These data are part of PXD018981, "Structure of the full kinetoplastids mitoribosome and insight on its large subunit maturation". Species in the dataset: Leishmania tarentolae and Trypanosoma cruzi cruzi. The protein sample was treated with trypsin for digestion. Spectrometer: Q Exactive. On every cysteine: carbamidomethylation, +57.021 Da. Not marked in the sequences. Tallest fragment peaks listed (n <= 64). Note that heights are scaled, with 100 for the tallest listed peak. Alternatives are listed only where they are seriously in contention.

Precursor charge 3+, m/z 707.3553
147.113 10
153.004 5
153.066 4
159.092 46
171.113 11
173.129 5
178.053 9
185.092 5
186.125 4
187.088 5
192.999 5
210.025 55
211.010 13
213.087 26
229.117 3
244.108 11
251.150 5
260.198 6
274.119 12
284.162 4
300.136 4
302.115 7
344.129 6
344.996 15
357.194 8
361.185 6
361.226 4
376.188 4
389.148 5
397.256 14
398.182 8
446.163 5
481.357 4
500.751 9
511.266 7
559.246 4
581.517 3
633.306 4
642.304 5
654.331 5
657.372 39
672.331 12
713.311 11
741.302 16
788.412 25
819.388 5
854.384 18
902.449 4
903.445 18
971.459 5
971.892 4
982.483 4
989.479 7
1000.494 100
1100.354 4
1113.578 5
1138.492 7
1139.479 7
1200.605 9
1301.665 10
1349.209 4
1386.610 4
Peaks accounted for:
147.11 y1
260.20 y2
397.26 y3
657.37 y5
788.41 y6
903.45 y7
1000.49 y8
500.75 y8 2+
1113.58 y9
1200.61 y10
1301.67 y11
171.11 b2
357.19 b3
559.25 b5
672.33 b6
982.48 y8-H2O
654.33 b6-H2O
902.45 b8-H2O
989.48 b9-H2O
185.09 internal PD-CO
213.09 internal PD
229.12 internal DL
244.11 internal GW
251.15 internal HI
274.12 internal WS
344.13 internal PDM
376.19 internal DLF
389.15 internal WSD
398.18 internal PYH
511.27 internal PYHI
741.30 internal PDMPYH
159.09 imm(W)
Shortlist:
* LGWSDLFTSLPDMPYHIK, 0.99
Mods: none | Chemical formula: C100H146N22O27S | Monoisotopic mass: 2119.0448 Da | Precursor mass error: -0.4 ppm | Explained intensity: 66% | Bond coverage: 14 of 17 | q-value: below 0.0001 | Neutral mass: 2119.044 Da